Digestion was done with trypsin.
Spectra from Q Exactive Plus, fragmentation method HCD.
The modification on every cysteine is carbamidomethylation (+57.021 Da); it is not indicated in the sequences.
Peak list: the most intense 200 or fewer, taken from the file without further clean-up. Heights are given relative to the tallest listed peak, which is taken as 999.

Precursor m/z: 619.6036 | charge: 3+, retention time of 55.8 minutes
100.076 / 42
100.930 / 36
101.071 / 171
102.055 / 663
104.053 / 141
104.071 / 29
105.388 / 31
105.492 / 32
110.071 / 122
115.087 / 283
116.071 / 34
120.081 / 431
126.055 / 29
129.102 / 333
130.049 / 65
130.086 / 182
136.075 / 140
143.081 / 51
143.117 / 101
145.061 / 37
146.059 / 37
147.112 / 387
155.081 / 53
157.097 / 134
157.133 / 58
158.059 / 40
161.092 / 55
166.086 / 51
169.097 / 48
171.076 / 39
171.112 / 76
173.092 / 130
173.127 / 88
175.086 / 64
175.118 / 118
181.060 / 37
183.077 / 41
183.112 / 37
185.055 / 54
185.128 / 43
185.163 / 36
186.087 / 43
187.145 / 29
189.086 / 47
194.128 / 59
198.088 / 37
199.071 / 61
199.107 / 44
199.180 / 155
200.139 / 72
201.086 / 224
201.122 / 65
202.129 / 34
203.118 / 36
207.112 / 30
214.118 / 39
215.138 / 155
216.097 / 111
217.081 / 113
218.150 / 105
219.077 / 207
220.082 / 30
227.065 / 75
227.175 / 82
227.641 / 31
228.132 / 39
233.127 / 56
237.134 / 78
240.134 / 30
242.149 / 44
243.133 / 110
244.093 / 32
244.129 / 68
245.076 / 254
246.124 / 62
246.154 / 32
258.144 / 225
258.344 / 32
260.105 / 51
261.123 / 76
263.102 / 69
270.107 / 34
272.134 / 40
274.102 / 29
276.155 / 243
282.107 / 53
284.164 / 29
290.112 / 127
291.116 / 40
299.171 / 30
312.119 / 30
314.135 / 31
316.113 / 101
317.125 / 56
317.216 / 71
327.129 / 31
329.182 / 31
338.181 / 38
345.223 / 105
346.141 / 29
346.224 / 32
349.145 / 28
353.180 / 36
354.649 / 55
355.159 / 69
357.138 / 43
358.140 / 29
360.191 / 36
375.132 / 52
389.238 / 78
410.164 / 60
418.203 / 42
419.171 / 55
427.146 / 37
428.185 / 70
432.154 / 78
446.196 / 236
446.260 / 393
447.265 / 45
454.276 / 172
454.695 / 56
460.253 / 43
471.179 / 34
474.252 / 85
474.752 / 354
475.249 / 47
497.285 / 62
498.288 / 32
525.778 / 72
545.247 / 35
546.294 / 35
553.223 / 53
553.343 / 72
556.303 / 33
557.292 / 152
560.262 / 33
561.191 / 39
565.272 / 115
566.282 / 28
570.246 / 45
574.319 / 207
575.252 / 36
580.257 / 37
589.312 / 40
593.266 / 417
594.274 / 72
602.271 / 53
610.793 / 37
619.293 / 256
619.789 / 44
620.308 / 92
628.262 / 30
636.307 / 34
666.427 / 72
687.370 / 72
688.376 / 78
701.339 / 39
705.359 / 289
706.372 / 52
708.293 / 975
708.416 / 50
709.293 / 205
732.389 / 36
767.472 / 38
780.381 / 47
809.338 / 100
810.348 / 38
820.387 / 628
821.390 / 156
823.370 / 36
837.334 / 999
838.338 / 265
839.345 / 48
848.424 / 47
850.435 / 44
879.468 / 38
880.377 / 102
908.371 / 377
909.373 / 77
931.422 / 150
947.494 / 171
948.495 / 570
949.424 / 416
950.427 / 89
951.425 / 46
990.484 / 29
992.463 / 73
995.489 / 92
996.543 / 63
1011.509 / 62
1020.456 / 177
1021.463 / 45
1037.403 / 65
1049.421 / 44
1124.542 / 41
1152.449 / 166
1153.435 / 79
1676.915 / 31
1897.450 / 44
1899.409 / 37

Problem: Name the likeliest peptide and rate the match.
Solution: RDSSFDEAEDMQGIEK (0.99)

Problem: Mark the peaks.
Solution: Q immonium at 101.071, E immonium at 102.055, M immonium at 104.053, F immonium at 120.081, y1-H2O at 129.102, y1-NH3 at 130.086, internal-GI-CO at 143.117, y1 at 147.112, internal-GI at 171.112, internal-EA-CO at 173.092, internal-EA-H2O at 183.077, internal-QG at 186.087, internal-EA at 201.086, internal-IE-CO at 215.138, internal-DE-CO at 217.081, internal-DE-H2O at 227.065, internal-IE at 243.133, internal-DE at 245.076, y2-H2O at 258.144, internal-MQ at 260.105, internal-FD at 263.102, b2 at 272.134, y2 at 276.155, internal-QGI at 299.171, internal-DEA at 316.113, internal-MQG at 317.125, b6-NH3++ at 346.141, y6++ at 353.180, b6++ at 354.649, internal-DMQ at 375.132, y3 at 389.238, b7-H2O++ at 410.164, a4 at 418.203, b7++ at 419.171, b4-H2O at 428.185, internal-DMQG at 432.154, b4 at 446.196, y4 at 446.260, y4 iso1 at 447.265, b8++ at 454.695, y5-H2O at 556.303, y5-NH3 at 557.292, a5 at 565.272, y5 at 574.319, y10++ at 575.252, b5 at 593.266, b5 iso1 at 594.274, y6 at 705.359, b6 at 708.293, b6 iso1 at 709.293, a7 at 809.338, a7 iso1 at 810.348, y7 at 820.387, y7 iso1 at 821.390, b7 at 837.334, b7 iso1 at 838.338, b7 iso2 at 839.345, a8 at 880.377, b8 at 908.371, b8 iso1 at 909.373, y8-H2O at 931.422, y8 at 949.424, y8 iso1 at 950.427, y8 iso2 at 951.425, y9 at 1020.456, y9 iso1 at 1021.463, b9 at 1037.403, b10 at 1152.449